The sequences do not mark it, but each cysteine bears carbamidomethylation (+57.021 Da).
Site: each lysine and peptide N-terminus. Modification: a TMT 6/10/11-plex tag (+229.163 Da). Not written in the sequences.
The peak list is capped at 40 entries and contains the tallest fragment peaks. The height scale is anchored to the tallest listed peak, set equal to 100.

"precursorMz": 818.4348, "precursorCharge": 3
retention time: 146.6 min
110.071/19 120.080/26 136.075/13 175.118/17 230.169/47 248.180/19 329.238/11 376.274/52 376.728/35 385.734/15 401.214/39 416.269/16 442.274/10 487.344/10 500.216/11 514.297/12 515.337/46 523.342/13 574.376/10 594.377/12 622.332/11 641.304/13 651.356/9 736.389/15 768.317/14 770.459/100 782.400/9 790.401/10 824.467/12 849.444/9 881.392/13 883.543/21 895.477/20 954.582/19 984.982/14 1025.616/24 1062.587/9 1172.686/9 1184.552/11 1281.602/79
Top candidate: VSVPTGLAAFPCELMHIPER
Estimated probability: 99%
Modifications: only the fixed ones; Formula: C107[13C]4H178N27[15N]O30S2; Cleavages seen: 15 of 19; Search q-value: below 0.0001; Source protein: Epoxide hydrolase N-terminal domain-containing protein (EPHX1, A0ABI7WRD4); Species: Felis catus; Observed mass: 2452.283 Da; Order not shown by the fragments: P4-G6, C12-E13, P18-E19
Fragment matches: [(110.071, "imm. H"), (120.080, "imm. F"), (175.118, "y1+"), (230.169, "cleaved tag"), (329.238, "b1+"), (401.214, "y3+"), (416.269, "b2+"), (487.344, "a3+"), (500.216, "internal PCEL"), (514.297, "y4+"), (515.337, "b3+"), (594.377, "b4-H2O+"), (641.304, "y10++"), (651.356, "y5+"), (768.317, "internal PCELMH"), (770.459, "b6+"), (782.400, "y6+"), (883.543, "b7+"), (895.477, "y7+"), (954.582, "b8+"), (1025.616, "b9+"), (1172.686, "b10+"), (1184.552, "y9+"), (1281.602, "y10+")]

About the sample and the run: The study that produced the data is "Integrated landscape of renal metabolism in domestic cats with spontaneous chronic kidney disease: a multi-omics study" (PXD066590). The sample is from Felis catus. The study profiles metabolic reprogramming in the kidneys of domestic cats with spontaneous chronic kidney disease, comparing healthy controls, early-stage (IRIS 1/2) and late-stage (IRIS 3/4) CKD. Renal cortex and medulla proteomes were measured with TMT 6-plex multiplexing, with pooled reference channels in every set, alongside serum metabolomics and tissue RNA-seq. Proteolytic enzyme: trypsin. These spectra were measured on Orbitrap Fusion Lumos.